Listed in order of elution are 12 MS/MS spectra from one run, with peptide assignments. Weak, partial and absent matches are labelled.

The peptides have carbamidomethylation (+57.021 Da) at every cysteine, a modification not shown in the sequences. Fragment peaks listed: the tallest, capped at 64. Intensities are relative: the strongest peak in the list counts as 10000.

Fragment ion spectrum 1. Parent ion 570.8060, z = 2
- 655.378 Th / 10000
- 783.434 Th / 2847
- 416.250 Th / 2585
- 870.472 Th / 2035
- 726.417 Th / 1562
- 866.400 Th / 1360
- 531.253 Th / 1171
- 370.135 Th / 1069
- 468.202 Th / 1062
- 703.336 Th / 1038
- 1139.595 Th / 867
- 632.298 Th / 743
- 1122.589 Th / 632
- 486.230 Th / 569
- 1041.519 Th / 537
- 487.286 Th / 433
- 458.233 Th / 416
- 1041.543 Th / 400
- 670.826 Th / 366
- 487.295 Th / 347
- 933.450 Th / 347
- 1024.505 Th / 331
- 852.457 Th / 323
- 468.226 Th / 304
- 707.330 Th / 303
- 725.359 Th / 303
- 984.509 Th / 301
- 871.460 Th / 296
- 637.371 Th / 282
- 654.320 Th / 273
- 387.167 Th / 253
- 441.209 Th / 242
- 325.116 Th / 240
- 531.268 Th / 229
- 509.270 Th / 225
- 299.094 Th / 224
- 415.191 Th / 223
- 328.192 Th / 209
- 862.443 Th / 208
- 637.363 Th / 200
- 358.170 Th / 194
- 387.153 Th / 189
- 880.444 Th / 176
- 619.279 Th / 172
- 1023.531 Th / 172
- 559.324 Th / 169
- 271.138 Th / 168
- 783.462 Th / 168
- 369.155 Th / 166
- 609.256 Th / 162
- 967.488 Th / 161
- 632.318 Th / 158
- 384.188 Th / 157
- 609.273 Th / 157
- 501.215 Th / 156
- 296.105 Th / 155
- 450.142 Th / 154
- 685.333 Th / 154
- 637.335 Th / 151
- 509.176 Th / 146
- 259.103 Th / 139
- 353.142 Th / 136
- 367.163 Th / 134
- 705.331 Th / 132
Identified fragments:
m/z 416.250: y4
m/z 487.286: y5 +A
m/z 655.378: y7 +PA
m/z 328.192: y7++
m/z 726.417: y8 +A
m/z 783.434: y9 +G
m/z 870.472: y10 +S
m/z 984.509: y11 +N
m/z 1041.543: y12 +G
m/z 271.138: b3 +VGN
m/z 358.170: b4 +S
m/z 415.191: b5 +G
m/z 486.230: b6 +A
m/z 654.320: b8 +PA
m/z 725.359: b9 +A
m/z 637.363: y7-H2O
m/z 852.457: y10-H2O
m/z 967.488: y11-NH3
m/z 1023.531: y12-H2O
m/z 1024.505: y12-NH3
m/z 468.226: b6-H2O
m/z 458.233: a6
m/z 259.103: GNS internal
m/z 509.270: PAAPAT internal
Proposed peptide: VGNSGAPAAPATK, 0.99

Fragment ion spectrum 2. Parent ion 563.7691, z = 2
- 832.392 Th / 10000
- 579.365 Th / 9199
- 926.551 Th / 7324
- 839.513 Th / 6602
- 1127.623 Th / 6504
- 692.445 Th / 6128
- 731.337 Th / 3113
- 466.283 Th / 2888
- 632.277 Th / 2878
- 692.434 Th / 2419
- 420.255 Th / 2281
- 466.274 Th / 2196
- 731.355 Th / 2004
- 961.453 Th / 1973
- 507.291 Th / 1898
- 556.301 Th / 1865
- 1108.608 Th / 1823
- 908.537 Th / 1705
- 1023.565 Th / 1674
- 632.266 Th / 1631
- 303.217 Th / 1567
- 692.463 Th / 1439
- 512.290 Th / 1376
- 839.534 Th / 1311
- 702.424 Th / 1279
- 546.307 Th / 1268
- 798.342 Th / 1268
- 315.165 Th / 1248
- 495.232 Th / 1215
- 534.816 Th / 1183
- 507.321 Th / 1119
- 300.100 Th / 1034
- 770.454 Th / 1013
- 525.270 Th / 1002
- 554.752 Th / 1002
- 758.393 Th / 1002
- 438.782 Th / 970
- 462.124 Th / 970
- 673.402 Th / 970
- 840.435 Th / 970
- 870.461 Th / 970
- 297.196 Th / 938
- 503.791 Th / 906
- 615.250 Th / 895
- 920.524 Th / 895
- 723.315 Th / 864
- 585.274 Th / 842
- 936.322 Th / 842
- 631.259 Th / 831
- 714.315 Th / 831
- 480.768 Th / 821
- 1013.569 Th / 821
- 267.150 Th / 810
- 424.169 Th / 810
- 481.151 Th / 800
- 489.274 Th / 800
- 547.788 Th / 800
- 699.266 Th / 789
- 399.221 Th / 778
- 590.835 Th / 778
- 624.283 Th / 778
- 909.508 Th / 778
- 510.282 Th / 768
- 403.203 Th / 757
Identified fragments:
m/z 403.203: y3 +NNR
m/z 632.277: y5 +ND
m/z 731.337: y6 +V
m/z 832.392: y7 +T
m/z 615.250: y5-NH3
m/z 714.315: y6-NH3
m/z 961.453: y8-H2O
m/z 267.150: a2
m/z 554.752: parent-H2O++
Proposed peptide: FFTVNDNNR, 0.98

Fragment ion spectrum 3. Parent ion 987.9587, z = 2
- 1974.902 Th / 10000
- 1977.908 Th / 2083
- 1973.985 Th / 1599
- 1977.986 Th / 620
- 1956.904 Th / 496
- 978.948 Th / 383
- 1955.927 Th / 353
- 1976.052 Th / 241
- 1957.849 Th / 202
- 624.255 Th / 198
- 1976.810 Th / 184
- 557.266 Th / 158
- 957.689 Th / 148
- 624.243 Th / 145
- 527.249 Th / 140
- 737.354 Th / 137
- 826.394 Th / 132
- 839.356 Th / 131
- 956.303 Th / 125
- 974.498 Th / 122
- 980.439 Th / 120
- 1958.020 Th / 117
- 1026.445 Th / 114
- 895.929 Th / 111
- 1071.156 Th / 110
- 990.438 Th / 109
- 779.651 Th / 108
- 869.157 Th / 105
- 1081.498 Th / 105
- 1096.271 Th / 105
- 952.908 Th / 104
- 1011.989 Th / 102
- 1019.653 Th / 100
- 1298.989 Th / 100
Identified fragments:
m/z 826.394: y12++
m/z 624.255: b5
m/z 839.356: b7 +SQ
m/z 978.948: parent-H2O++
m/z 1974.902: parent
Proposed peptide: GEHHYSQWTINHFYR, 0.60

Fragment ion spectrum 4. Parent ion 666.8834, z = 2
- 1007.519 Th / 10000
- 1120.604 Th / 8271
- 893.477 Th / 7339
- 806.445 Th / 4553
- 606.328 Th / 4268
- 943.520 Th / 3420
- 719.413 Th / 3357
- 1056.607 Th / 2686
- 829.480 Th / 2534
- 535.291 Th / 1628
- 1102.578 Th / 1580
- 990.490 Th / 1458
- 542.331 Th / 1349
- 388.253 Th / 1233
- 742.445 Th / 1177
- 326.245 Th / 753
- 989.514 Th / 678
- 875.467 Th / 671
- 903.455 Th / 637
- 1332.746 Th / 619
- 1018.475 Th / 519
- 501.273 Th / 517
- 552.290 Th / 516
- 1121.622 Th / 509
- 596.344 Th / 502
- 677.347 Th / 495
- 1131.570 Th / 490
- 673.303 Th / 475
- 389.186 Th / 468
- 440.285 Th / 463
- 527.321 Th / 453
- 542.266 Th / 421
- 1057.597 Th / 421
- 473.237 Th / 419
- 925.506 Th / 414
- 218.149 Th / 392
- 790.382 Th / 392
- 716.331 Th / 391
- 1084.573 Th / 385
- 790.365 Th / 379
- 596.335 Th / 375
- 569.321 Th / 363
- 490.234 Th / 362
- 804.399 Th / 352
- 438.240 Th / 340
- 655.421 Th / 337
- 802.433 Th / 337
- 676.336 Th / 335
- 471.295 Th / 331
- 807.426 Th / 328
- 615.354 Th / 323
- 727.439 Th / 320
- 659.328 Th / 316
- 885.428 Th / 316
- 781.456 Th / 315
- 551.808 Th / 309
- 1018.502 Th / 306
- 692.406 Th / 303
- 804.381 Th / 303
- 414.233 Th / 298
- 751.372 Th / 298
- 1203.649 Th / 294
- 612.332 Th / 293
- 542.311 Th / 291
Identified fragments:
m/z 218.149: y2 +AK
m/z 388.253: y4 +AV
m/z 535.291: y5 +M(+15.99)
m/z 606.328: y6 +A
m/z 719.413: y7 +I
m/z 806.445: y8 +S
m/z 893.477: y9 +S
m/z 1007.519: y10 +N
m/z 1120.604: y11 +I
m/z 326.245: b3 +VII
m/z 440.285: b4 +N
m/z 527.321: b5 +S
m/z 727.439: b7 +SI
m/z 471.295: y5-CH4SO
m/z 542.331: y6-CH4SO
m/z 742.445: y8-CH4SO
m/z 829.480: y9-CH4SO
m/z 875.467: y9-H2O
m/z 438.240: y9-H2O++
m/z 943.520: y10-CH4SO
m/z 989.514: y10-H2O
m/z 990.490: y10-NH3
m/z 1056.607: y11-CH4SO
m/z 552.290: y11-NH3++
m/z 596.344: b6-H2O
m/z 389.186: AM(+15.99)AV internal
Proposed peptide: VIINSSIAM(+15.99)AVAK, 0.99

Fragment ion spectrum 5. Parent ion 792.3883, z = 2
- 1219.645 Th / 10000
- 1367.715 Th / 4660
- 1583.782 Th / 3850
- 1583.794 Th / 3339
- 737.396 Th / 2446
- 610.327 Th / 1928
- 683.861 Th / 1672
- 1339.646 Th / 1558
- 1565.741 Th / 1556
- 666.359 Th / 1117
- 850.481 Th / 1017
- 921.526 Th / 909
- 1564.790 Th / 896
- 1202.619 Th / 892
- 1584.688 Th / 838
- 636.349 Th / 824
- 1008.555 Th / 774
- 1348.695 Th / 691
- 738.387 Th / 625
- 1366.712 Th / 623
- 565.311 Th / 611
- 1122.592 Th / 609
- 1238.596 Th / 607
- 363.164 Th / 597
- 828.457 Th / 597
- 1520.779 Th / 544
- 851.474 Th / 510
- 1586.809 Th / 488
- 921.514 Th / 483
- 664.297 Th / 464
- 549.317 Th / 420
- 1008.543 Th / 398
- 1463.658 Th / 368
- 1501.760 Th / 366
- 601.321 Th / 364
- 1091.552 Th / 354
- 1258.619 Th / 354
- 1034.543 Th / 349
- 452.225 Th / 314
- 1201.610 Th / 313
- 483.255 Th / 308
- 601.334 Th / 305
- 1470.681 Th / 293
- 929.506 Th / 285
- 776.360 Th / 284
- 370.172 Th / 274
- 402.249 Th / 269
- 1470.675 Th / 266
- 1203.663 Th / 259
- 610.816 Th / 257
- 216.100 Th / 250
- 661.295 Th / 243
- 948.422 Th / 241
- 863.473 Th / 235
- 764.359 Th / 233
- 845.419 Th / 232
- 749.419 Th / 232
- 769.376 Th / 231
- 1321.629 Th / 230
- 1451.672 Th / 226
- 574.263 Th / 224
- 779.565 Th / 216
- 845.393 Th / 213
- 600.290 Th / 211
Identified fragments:
m/z 402.249: y4
m/z 549.317: y5 +F
m/z 636.349: y6 +S
m/z 749.419: y7 +L
m/z 863.473: y8 +N
m/z 1034.543: y10 +GN
m/z 1091.552: y11 +G
m/z 1238.596: y12 +M(+15.99)
m/z 1339.646: y13 +T
m/z 1470.681: y14 +M
m/z 948.422: b9
m/z 1321.629: y13-H2O
Proposed peptide: LMTM(+15.99)GGNNLSFIGGR, 0.90
Looks chimeric with: SQFPNSAIATINYR/2 at m/z 791.41, with b2 216.100, b3 363.164, y3 452.225, y4 565.311, b5 574.263, b6 661.295, y5 666.359, y6 737.396, b8 845.419, y7 850.481, y8 921.514, y9 1008.543, y10 1122.592, y11 1219.645, y12 1366.712

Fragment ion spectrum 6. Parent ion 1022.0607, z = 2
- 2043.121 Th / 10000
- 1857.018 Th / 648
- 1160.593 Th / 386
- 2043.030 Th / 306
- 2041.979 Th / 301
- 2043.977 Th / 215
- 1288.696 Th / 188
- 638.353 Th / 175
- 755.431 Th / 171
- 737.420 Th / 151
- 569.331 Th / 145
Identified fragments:
m/z 1160.593: y10
m/z 1288.696: y11 +K
m/z 1857.018: y17
m/z 755.431: b8
m/z 638.353: b7-H2O
m/z 737.420: b8-H2O
m/z 2043.121: parent
Proposed peptide: SVPTISAVKPYSPLELEGR, 0.60

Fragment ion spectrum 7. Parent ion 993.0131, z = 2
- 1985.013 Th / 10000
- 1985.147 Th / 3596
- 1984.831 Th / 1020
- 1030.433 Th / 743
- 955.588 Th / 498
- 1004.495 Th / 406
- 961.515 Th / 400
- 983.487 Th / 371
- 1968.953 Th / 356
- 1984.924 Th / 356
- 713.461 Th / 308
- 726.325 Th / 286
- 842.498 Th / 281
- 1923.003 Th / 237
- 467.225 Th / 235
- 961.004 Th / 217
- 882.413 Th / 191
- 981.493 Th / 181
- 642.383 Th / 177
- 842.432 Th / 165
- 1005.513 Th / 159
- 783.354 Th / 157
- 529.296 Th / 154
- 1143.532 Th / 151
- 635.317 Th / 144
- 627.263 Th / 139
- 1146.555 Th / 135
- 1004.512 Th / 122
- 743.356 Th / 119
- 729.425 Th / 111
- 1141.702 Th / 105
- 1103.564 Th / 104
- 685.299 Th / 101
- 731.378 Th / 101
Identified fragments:
m/z 685.299: y6
m/z 1030.433: y9 +PM(+15.99)T
m/z 1143.532: y10 +I
m/z 529.296: b5
m/z 642.383: b6 +L
m/z 729.425: b7 +S
m/z 842.498: b8 +I
m/z 955.588: b9 +I
m/z 961.004: parent-CH4SO++
m/z 1985.013: parent
Proposed peptide: KATIDLSIIPM(+15.99)TCGSSFK, 0.90

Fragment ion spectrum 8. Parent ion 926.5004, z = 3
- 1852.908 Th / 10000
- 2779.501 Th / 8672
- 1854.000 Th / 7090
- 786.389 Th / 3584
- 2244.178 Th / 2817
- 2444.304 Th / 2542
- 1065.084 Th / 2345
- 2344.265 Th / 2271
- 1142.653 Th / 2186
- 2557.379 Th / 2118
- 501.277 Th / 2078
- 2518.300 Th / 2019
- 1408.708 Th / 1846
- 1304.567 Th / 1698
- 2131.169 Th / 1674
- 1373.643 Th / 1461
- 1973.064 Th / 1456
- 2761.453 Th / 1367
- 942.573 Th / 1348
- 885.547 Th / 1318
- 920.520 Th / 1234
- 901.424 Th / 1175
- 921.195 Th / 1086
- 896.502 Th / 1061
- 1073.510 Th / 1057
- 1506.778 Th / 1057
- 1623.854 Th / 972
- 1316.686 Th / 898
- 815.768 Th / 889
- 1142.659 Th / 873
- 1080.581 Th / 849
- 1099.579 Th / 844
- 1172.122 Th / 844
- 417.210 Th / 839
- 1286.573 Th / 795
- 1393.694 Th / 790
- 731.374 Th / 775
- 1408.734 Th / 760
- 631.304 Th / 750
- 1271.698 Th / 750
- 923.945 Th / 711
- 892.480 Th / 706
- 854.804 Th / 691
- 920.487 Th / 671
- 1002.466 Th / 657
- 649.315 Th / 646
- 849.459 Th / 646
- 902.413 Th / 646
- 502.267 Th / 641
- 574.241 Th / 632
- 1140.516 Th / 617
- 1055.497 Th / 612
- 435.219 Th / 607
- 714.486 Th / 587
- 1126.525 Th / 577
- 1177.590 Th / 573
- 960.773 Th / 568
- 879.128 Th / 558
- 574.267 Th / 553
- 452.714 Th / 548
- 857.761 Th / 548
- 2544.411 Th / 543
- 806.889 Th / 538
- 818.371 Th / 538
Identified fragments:
m/z 714.486: y6
m/z 885.547: y8 +NG
m/z 942.573: y9 +G
m/z 1142.653: y11 +AE
m/z 1271.698: y12 +E
m/z 849.459: y16++
m/z 1973.064: y18 +KF
m/z 1065.084: y20++ +GV
m/z 2244.178: y21 +D
m/z 1172.122: y22++ +V
m/z 2444.304: y23 +T
m/z 2557.379: y24 +L
m/z 435.219: b4
m/z 649.315: b6 +VD
m/z 1080.581: b10
m/z 1393.694: b13 +PSE
m/z 1506.778: b14 +I
m/z 2518.300: b24
m/z 417.210: b4-H2O
m/z 631.304: b6-H2O
m/z 920.487: parent-H2O+++
Proposed peptide: GYLTVDGVKFPSEIEAEGNGQKVVIK, 0.99
Looks chimeric with: NMVTGAAQMDGAILVCAATDGPMPQTR/3 at m/z 926.10, with y4 501.277, b6 574.267, y7 786.389, y9 1002.466, y12 1304.567

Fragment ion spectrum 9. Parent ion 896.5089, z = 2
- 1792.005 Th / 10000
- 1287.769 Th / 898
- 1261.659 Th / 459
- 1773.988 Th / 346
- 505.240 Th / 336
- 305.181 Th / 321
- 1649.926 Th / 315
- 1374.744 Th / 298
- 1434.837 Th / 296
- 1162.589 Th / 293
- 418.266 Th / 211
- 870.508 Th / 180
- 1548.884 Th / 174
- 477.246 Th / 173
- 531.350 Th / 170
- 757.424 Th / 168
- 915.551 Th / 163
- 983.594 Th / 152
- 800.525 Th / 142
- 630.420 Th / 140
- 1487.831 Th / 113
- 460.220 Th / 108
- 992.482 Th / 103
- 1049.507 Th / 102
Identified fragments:
m/z 305.181: y3 +TGK
m/z 418.266: y4 +I
m/z 531.350: y5 +L
m/z 630.420: y6 +V
m/z 800.525: y8 +GI
m/z 915.551: y9 +D
m/z 1287.769: y12 +PFK
m/z 1434.837: y13 +F
m/z 1548.884: y14 +N
m/z 1649.926: y15 +T
m/z 505.240: b5
m/z 992.482: b9
m/z 1049.507: b10 +G
m/z 1162.589: b11 +I
m/z 1261.659: b12 +V
m/z 1374.744: b13 +L
m/z 1487.831: b14 +I
m/z 477.246: a5
m/z 1792.005: parent
m/z 460.220: TNFP internal
Proposed peptide: AATNFPFKDGIVLITGK, 0.99

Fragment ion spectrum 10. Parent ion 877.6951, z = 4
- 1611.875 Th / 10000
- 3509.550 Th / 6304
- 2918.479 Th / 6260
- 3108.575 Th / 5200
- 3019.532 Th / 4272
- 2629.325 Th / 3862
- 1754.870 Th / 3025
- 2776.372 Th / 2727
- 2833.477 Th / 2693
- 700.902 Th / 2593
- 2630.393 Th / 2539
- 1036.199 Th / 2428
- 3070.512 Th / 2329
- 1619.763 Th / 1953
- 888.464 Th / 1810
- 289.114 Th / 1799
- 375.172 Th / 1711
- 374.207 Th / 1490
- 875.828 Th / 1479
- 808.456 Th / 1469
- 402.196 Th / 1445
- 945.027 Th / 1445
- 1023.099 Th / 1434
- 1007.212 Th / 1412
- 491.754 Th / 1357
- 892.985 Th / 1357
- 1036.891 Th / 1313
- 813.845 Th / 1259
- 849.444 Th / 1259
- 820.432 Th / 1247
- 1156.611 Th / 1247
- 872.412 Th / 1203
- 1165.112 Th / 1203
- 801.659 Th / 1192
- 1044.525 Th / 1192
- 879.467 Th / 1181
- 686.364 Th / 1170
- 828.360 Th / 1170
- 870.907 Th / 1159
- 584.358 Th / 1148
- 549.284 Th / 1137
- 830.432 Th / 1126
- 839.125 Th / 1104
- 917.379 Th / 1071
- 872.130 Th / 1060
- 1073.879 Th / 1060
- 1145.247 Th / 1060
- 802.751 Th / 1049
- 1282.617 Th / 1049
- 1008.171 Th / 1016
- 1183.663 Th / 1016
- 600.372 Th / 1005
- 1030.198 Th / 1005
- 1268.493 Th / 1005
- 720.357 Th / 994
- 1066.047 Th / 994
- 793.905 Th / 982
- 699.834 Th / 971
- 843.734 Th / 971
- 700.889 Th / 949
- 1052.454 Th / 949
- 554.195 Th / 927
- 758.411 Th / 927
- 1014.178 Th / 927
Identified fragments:
m/z 600.372: y5
m/z 700.889: y12++
m/z 1611.875: y14 +PN
m/z 1165.112: y20++
m/z 2918.479: y26
m/z 3019.532: y27 +T
m/z 1036.199: y28+++ +S
m/z 1073.879: y29+++ +L
m/z 289.114: b3 +SSN
m/z 402.196: b4 +L
m/z 879.467: y15-NH3++
m/z 1156.611: y20-NH3++
m/z 2776.372: b26-H2O
m/z 374.207: IYP internal
Proposed peptide: SSNLSTSEASSKPENTIYPNPFTDILNIKDPK, 0.90

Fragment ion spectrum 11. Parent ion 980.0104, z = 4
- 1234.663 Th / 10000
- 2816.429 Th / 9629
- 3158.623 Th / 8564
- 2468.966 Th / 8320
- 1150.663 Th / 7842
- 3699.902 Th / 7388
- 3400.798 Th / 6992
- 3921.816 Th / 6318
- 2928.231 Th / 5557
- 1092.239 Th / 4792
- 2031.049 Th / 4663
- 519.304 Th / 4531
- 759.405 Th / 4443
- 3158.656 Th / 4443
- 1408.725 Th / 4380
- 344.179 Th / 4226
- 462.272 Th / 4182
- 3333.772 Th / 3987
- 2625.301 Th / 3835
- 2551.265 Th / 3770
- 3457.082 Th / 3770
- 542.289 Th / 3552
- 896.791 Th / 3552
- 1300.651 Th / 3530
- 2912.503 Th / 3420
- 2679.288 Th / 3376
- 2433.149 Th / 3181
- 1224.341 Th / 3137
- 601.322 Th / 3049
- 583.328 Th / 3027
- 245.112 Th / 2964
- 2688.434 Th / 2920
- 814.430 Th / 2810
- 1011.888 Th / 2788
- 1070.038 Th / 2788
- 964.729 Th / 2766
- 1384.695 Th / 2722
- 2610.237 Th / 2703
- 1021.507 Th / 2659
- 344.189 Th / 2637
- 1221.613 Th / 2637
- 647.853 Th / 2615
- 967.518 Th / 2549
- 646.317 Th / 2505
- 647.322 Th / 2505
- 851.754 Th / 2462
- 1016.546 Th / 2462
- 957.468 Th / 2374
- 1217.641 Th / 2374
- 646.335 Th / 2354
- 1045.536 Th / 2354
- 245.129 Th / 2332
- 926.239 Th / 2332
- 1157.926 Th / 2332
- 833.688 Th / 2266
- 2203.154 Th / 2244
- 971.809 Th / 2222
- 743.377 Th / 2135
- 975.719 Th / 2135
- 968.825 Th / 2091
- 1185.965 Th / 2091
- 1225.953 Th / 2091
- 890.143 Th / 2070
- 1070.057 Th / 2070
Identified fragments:
m/z 646.317: y7
m/z 759.405: y8 +L
m/z 462.272: b8++
m/z 519.304: b9++ +N
m/z 1150.663: b10 +I
m/z 814.430: b14++
m/z 2031.049: b17 +QQF
m/z 2912.503: b25
m/z 3158.623: b27 +FV
m/z 3699.902: b33
m/z 2679.288: y24-NH3
Proposed peptide: RVLNALQQNIANYEQQFGEIKEVEPFVLGASNVQA, 0.90

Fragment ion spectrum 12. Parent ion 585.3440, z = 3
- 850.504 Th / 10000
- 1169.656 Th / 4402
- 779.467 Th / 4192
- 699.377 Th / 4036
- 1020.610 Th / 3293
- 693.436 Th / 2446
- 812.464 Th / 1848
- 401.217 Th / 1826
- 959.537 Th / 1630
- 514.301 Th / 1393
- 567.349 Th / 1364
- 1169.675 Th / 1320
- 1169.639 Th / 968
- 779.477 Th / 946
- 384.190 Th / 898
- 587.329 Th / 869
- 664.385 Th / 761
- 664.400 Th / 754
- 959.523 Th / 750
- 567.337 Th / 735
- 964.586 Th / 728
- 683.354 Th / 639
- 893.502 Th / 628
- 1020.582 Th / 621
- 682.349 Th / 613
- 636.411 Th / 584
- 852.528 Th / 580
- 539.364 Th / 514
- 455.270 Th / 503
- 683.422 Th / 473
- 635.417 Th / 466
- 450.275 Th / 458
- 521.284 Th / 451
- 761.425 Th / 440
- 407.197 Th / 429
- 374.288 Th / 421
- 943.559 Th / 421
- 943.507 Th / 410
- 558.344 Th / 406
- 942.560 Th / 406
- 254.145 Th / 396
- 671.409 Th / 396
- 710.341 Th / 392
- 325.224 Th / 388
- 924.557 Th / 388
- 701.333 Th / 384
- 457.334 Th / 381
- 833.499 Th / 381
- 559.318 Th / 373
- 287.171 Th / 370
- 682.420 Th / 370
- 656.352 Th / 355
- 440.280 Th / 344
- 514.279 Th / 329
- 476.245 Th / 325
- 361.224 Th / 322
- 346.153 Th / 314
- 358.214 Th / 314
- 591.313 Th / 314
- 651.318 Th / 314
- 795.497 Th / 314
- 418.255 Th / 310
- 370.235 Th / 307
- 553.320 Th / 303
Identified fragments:
m/z 401.217: y3 +PER
m/z 514.301: y4 +L
m/z 699.377: y6 +NA
m/z 812.464: y7 +L
m/z 959.537: y8 +F
m/z 682.420: b7
m/z 795.497: b8 +I
m/z 942.560: b9 +F
m/z 1169.675: b11 +LN
m/z 384.190: y3-NH3
m/z 682.349: y6-NH3
m/z 567.349: b6-H2O
m/z 664.400: b7-H2O
m/z 924.557: b9-H2O
m/z 358.214: PIF internal
m/z 943.559: b9 isotope
Proposed peptide: TLVGTLPIFLNALPER, 0.90
Looks chimeric with: FGIASGVYLLK/2 at m/z 584.34, with y5 635.417, y7 779.467, y8 850.504, y10 1020.610

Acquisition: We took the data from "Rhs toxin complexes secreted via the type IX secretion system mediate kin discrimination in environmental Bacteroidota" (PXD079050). The sample was obtained from Chryseobacterium nematophagum. Overnight culture supernatants were filtered and proteins precipitated with TCA, then digested with trypsin by FASP. Peptides were run by nanoLC on a C18 Aurora column coupled to a timsTOF HT in DDA-PASEF mode. Experimental condition: material: culture supernatant (secreted proteins); genotype: wild type; time: overnight culture; extract: TCA precipitation. The digestion used trypsin. Measurements were performed with timsTOF HT as the instrument.